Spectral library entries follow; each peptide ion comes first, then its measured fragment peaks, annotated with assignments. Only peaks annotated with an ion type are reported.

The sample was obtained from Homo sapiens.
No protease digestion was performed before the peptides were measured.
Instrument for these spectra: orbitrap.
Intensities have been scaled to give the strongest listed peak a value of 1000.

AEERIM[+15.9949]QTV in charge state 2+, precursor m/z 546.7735
746.352=1000 (b6)
173.093=604 (a2)
874.413=548 (b7)
201.087=538 (b2)
219.135=376 (y2)
975.457=333 (b8)
810.418=331 (b7-CH4SO)
682.358=312 (b6-CH4SO)
599.317=294 (b5)
201.122=288 (y2-H2O)
486.232=264 (b4)
846.413=249 (a7)
118.087=237 (y1)
957.447=228 (b8-H2O)
892.454=182 (y7)
102.056=137 (Imm-E)
437.710=115 (b7^2)
84.044=112 (Imm-E-H2O)
828.462=110 (y7-CH4SO)
329.184=109 (y3-H2O)
86.097=103 (Imm-L/I)
537.768=99 (parent-H2O^2)
276.102=64 (internal M[+15.9949]Q)
212.104=62 (internal QT-H2O)
230.115=38 (internal QT)
330.167=33 (y3-NH3)
911.457=26 (b8-CH4SO)
347.194=23 (y3)
494.230=23 (y4)
947.458=23 (a8)
261.128=21 (internal IM[+15.9949])
377.149=21 (internal M[+15.9949]QT)
100.076=19 (y1-H2O)
359.137=17 (internal M[+15.9949]QT-H2O)
Match confidence: 99%

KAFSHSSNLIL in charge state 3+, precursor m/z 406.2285
86.097=1000 (Imm-L/I)
859.408=632 (b8)
944.500=294 (a9)
841.401=293 (b8-H2O)
972.491=273 (b9)
132.102=270 (y1)
84.081=143 (Imm-K-NH3)
831.413=83 (a8)
421.696=77 (b8-NH3^2)
727.355=47 (b7-H2O)
658.335=44 (b6)
478.239=38 (b9-NH3^2)
120.081=35 (Imm-F)
110.072=35 (Imm-H)
842.385=30 (b8-NH3)
571.304=29 (b5)
477.745=29 (b9-H2O^2)
745.365=26 (b7)
373.186=23 (b7^2)
87.056=15 (Imm-N)
200.140=15 (b2)
286.154=12 (b5^2)
183.113=11 (b2-NH3)
225.099=11 (internal SH)
245.186=10 (y2)
Match confidence: 99%